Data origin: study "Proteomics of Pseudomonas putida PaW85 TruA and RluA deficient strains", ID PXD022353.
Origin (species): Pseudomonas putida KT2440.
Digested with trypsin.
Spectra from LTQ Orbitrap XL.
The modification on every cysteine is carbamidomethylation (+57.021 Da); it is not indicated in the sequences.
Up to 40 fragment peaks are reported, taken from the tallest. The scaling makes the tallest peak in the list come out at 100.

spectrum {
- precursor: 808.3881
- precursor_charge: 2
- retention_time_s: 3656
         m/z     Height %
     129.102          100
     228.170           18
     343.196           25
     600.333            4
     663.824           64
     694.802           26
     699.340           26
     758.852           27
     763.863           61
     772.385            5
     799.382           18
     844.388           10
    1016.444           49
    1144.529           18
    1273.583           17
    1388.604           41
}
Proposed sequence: VKDEKGDRPWDAEA
Match probability: 0.99
PTMs: none; Formula: C69H106N20O25; Precursor mass error: -1.3 ppm; Share of listed intensity explained: 80%; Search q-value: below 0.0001; Taxon: Pseudomonas putida; Measured neutral mass: 1614.762 Da
Explained peaks: y7 (844.388), y9 +GD (1016.444), y10 +K (1144.529), y11 +E (1273.583), y12 +D (1388.604), y12²⁺ (694.802), y13²⁺ +K (758.852), b2 +VK (228.170), b3 +D (343.196), b5 +EK (600.333), b7 +GD (772.385), b11²⁺ (663.824), b12²⁺ +A (699.340), b13²⁺ +E (763.863), prec-H2O²⁺ (799.382)